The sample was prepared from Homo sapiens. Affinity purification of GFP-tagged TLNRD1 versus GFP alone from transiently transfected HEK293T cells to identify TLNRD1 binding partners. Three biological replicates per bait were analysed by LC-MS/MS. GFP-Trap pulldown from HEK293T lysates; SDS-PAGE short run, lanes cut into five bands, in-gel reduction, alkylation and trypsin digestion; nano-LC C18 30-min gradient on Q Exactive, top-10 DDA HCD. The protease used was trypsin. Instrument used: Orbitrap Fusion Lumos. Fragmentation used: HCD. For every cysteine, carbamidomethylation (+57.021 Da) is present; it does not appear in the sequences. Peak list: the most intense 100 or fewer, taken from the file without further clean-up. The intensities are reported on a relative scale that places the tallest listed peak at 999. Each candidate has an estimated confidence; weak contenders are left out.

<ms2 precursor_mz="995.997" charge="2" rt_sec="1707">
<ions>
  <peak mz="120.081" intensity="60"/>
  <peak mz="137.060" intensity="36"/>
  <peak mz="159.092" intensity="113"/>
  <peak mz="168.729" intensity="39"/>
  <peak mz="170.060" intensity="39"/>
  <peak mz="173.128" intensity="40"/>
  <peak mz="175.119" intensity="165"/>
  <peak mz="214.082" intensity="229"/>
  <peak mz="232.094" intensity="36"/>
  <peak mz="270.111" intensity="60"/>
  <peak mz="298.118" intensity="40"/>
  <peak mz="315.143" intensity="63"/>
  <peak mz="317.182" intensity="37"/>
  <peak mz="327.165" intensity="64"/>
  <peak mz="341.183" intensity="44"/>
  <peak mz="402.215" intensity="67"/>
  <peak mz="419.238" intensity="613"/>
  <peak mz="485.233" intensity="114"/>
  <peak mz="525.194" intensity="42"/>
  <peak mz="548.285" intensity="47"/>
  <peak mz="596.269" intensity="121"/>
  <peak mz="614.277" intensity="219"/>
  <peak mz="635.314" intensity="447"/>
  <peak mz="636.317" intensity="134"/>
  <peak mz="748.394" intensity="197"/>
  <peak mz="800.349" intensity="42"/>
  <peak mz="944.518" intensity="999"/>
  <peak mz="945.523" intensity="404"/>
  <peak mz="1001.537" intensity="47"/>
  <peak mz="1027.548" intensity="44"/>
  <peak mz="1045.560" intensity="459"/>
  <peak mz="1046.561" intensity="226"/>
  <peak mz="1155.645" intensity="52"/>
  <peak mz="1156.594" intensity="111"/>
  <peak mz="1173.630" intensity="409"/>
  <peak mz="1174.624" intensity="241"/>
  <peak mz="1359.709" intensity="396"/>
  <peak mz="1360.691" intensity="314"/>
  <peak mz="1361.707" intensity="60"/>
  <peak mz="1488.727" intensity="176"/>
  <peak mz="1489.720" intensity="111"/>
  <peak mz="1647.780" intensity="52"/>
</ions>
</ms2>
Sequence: GSSLGTEWQTPVISEPFR (0.99)
Modified residues: none
Molecular formula: C89H135N23O29
Calculated mass: 1989.9796 Da
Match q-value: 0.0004
Taxon: Homo sapiens
Order not shown by the fragments: G1-S3, L4-T6, P11-V12, P16-F17
Identified fragments:
* 120.081 = imm(F)
* 159.092 = imm(W)
* 175.119 = y1
* 214.082 = b3-H2O
* 232.094 = b3
* 315.143 = internal-WQ
* 327.165 = b4-H2O
* 402.215 = y3-NH3
* 419.238 = y3
* 485.233 = b6-H2O
* 548.285 = y4
* 614.277 = b7-H2O
* 635.314 = y5
* 636.317 = y5 M+1
* 748.394 = y6
* 800.349 = b8-H2O
* 944.518 = y8
* 945.523 = y8 M+1
* 1027.548 = y9-H2O
* 1045.560 = y9
* 1046.561 = y9 M+1
* 1156.594 = y10-NH3
* 1173.630 = y10
* 1174.624 = y10 M+1
* 1359.709 = y11
* 1488.727 = y12
* 1489.720 = y12 M+1